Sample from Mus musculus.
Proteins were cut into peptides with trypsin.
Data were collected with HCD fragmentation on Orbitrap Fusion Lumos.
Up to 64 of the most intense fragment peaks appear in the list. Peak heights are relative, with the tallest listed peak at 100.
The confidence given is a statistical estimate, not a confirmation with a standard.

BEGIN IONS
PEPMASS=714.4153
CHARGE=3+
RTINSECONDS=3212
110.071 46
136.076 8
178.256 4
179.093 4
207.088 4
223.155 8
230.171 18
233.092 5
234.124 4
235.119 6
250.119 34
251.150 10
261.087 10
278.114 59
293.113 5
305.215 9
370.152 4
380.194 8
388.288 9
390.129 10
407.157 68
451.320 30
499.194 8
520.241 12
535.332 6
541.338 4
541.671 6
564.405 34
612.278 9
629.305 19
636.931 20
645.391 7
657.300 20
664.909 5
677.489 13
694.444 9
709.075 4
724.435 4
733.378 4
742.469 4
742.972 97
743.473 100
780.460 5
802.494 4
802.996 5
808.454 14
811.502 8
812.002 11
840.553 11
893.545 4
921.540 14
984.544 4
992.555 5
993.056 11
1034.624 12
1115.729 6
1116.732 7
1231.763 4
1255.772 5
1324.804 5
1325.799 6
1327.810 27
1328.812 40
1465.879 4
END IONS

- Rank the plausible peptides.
  NYELHPDK[TMTpro]YILK[TMTpro]
Confidence: firm, 99%
Competing matches: none

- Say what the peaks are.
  {"110.071": "H immonium", "136.076": "Y immonium", "223.155": "int LH-28", "235.119": "int HP", "250.119": "a2", "251.150": "int LH", "261.087": "b2-17", "278.114": "b2", "293.113": "int YE", "305.215": "intact tag", "380.194": "int ELH", "390.129": "b3-17", "407.157": "b3", "451.320": "y1", "520.241": "b4", "564.405": "y2", "629.305": "a5", "636.931": "y5^2", "645.391": "int PDK[TMTpro]", "657.300": "b5", "677.489": "y3", "694.444": "y6^2", "742.972": "y7^2", "743.473": "y7^2+i", "802.494": "y8-18^2", "802.996": "y8-18^2+i", "808.454": "int PDK[TMTpro]Y", "811.502": "y8^2", "812.002": "y8^2+i", "840.553": "y4", "921.540": "int PDK[TMTpro]YI", "1034.624": "int PDK[TMTpro]YIL"}

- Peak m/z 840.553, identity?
  The signal at m/z 840.553 is annotated y4: the last 4 residues (YILK), charge 1+.

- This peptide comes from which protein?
  Cathepsin D (Ctsd, P18242), residues 344 to 355; the same sequence is also encoded elsewhere (other genes: 1).

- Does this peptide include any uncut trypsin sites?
  The count is 1, after K8.